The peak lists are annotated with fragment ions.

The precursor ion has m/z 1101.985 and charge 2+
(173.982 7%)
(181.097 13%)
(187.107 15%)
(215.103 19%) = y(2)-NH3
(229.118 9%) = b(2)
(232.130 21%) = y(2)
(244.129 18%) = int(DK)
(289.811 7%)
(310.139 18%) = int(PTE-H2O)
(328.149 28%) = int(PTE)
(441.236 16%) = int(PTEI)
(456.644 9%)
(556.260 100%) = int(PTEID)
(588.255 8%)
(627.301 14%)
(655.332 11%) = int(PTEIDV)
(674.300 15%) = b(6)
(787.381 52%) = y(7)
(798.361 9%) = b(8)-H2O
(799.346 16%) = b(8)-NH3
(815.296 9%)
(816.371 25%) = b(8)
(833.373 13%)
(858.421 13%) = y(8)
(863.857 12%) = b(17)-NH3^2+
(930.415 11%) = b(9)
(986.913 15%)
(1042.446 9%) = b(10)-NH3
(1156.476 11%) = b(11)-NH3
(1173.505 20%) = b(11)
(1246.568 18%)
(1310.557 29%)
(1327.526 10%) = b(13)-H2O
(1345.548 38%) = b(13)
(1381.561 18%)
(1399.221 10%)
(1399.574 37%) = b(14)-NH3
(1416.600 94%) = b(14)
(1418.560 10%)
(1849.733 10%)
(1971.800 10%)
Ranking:
* VEDKSDAANENGDAPTEIDVN, very likely
Formula: C88H139N25O41; Calculated monoisotopic mass: 2201.9560 Da; Explained intensity: 74%; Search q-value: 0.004; From protein: Conserved repeat domain protein (Fjoh_3952, A5FCV7); Position in protein: 3069-3089; Taxon: Flavobacterium johnsoniae; Peptide ends: one end was not made by the enzyme

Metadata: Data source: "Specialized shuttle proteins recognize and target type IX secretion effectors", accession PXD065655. In terms of species, the sample is from Flavobacterium johnsoniae. Sample details: strain: CJ1827 (streptomycin-resistant derivative of ATCC 17061); material: cell lysate; medium: Casitone Yeast Extract (CYE); extract: anti-GFP co-immunoprecipitation after DSSO cross-linking. Protease: trypsin. Recorded on Q Exactive Plus. Fragments with a clear isotope pattern were recalculated as singly charged ions.